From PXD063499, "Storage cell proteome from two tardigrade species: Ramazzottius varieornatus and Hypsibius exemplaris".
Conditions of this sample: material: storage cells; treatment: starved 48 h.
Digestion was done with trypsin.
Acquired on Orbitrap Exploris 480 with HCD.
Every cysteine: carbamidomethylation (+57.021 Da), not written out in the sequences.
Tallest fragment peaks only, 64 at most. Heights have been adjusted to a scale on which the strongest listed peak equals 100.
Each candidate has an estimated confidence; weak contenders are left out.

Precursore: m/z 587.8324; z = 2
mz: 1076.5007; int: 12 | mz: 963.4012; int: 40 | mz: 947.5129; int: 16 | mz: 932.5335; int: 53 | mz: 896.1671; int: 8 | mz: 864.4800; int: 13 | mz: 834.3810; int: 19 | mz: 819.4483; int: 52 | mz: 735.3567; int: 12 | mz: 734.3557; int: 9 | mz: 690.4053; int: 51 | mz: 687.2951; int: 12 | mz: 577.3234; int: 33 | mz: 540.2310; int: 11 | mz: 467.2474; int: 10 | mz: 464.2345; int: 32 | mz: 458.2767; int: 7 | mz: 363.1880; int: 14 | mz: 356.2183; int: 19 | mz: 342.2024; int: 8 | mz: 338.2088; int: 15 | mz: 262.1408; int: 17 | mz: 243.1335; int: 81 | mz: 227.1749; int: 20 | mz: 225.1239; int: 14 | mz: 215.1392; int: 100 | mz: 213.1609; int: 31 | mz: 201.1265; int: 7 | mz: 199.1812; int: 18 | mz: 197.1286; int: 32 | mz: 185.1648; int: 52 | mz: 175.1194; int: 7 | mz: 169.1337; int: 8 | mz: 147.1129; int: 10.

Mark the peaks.
147.1129 is y1; 262.1408 is y2; 363.1880 is y3; 464.2345 is y4; 577.3234 is y5; 690.4053 is y6; 819.4483 is y7; 932.5335 is y8; 243.1335 is b2; 356.2183 is b3; 225.1239 is b2-H2O; 338.2088 is b3-H2O; 467.2474 is b4-H2O; 215.1392 is a2; 199.1812 is int LL-CO; 227.1749 is int LL

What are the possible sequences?
ELLEILTTDK, firm, 99%

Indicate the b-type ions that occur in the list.
b2 and b3.

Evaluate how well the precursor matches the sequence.
Against the calculated m/z of 587.8319, the error is +0.8 ppm.

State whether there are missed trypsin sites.
There are none.

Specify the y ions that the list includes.
y1, y2, y3, y4, y5, y6, y7 and y8.